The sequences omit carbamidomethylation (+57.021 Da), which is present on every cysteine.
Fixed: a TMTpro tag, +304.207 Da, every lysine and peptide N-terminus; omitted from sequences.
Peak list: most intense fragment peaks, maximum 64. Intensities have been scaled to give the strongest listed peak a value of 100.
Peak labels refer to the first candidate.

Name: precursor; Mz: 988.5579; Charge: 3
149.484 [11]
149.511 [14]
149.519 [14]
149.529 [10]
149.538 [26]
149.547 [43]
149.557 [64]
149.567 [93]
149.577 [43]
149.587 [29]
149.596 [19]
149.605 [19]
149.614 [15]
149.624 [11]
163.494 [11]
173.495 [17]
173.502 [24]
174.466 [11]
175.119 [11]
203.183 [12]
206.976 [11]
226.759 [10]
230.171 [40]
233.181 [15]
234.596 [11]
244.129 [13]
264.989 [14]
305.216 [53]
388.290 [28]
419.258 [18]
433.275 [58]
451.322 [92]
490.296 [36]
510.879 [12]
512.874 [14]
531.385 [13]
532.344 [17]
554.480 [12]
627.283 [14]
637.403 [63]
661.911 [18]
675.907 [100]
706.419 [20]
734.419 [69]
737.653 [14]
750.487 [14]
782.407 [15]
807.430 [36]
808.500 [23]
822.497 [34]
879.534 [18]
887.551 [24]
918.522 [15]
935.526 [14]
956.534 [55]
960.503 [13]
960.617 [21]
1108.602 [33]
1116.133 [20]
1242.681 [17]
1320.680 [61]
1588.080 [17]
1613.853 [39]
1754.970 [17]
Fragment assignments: 451.322 is y1 +K, 637.403 is y2 +W, 750.487 is y3 +I, 879.534 is y4 +E, 1108.602 is y6 +ND, 1320.680 is y8 +PD, 1613.853 is y11 +PPV, 807.430 is y11^2+, 433.275 is b1 +Q, 490.296 is b2 +G, 734.419 is b4 +PF, 675.907 is b7^2+ +PSK, 822.497 is b10^2+ +PPV, 706.419 is a4, 305.216 is tag ion
What it could be:
* QGPFPSKPPVPDNDEIWK (very strong)
Modifications: only the fixed ones
Formula: C119[13C]21H214N26[15N]6O37
Monoisotopic mass: 2962.6374 Da
Protein: Protein PRRC2C (Prrc2c, Q3TLH4)
Taxon: Mus musculus
Precursor neutral mass: 2962.652 Da

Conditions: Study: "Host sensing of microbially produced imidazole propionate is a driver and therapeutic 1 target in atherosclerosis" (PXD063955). The biological material was derived from Mus musculus. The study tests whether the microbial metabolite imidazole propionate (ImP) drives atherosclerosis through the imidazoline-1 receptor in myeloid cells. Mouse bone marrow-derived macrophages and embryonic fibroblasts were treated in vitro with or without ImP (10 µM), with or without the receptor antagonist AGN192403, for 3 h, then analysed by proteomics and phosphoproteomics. Digestion enzyme: trypsin. Run on Orbitrap Fusion, fragmented with HCD.